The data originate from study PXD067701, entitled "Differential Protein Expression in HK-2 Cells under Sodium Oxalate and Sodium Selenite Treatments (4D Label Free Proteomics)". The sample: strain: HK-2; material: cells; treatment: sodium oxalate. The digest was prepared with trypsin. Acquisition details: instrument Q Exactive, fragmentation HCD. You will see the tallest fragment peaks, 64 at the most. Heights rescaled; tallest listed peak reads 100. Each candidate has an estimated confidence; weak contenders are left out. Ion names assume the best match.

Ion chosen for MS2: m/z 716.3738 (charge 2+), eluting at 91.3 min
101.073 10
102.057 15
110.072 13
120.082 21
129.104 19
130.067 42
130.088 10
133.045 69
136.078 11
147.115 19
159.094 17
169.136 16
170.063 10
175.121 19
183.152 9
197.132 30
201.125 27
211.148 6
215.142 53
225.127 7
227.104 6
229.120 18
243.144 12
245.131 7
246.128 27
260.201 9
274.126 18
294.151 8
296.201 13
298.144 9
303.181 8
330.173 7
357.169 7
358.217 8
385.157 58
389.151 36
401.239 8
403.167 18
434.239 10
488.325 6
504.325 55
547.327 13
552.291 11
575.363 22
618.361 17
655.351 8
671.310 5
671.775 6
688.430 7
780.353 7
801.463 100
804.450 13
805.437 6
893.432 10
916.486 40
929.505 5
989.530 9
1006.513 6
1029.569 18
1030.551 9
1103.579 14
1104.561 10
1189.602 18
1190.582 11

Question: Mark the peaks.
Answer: y1 +K = 147.115; y2 +L = 260.201; y4 +PF = 504.325; y5 +A = 575.363; y7 +PE = 801.463; y7^2 = 401.239; y8 +D = 916.486; y9 +L = 1029.569; y10 +C[Carbamidomethyl] = 1189.602; b3 +EIC[Carbamidomethyl] = 403.167; y1-18 = 129.104; y1-17 = 130.088; b2-18 = 225.127; b3-18 = 385.157; a1 = 102.057; a2 = 215.142; int. LD-28 = 201.125; int. PE = 227.104; int. LD = 229.120; int. PF = 245.131; int. IC[Carbamidomethyl] = 274.126; int. PEA = 298.144; int. PFL = 358.217; int. C[Carbamidomethyl]LD = 389.151; int. PEAPFL = 655.351; imm F = 120.082; imm C(cam) = 133.045

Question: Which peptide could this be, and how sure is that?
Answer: EIC[Carbamidomethyl]LDPEAPFLK (confident, 99%)

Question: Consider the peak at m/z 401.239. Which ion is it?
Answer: m/z: 401.239 | Ion: y7^2 | Description: the last 7 residues (PEAPFLK), charge 2+